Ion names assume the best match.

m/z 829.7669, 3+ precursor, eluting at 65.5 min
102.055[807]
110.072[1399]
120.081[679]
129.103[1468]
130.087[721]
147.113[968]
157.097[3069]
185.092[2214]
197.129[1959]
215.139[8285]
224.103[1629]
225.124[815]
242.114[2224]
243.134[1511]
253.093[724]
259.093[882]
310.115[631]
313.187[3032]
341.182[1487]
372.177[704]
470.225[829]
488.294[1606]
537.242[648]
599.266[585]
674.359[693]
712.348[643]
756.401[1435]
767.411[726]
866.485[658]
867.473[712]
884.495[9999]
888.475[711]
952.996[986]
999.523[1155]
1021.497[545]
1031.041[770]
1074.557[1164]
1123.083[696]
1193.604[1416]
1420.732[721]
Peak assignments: 102.055 [a1], 110.072 [Imm-H], 129.103 [y1-H2O], 130.087 [y1-NH3], 147.113 [y1], 157.097 [int. GV], 185.092 [int. PS], 215.139 [a2], 224.103 [int. PSG-H2O], 225.124 [b2-H2O], 242.114 [int. PSG], 243.134 [b2], 253.093 [int. HD], 259.093 [int. EE], 310.115 [int. GHD], 341.182 [int. PSGV], 372.177 [int. EEL], 470.225 [int. PSGVE], 488.294 [y4], 599.266 [int. PSGVEE], 674.359 [y6], 712.348 [b7], 767.411 [y14^2+], 866.485 [y8-H2O], 867.473 [y8-NH3], 884.495 [y8], 888.475 [y16^2+], 952.996 [y17^2+], 999.523 [y9], 1031.041 [y19^2+], 1074.557 [y20^2+], 1123.083 [y21^2+], 1193.604 [y11], 1420.732 [y13]
Interpretation: ELPSGVEELLNLGHDPLADRGQK [very strong]
Mods: none
Elemental formula: C107H175N31O37
Calculated monoisotopic mass: 2486.2765 Da
Precursor mass error: +0.9 ppm
Matched intensity: 87%
Bonds covered: 13 of 22
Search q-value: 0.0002
Source protein: Major vault protein (Mvp, Q9EQK5)
Location: 418-440
Taxon: Mus musculus
Precursor neutral mass: 2486.279 Da

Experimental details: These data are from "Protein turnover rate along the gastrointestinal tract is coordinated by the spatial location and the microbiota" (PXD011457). Sample species: Mus musculus. Cleaved with trypsin. Peptides were fragmented with HCD.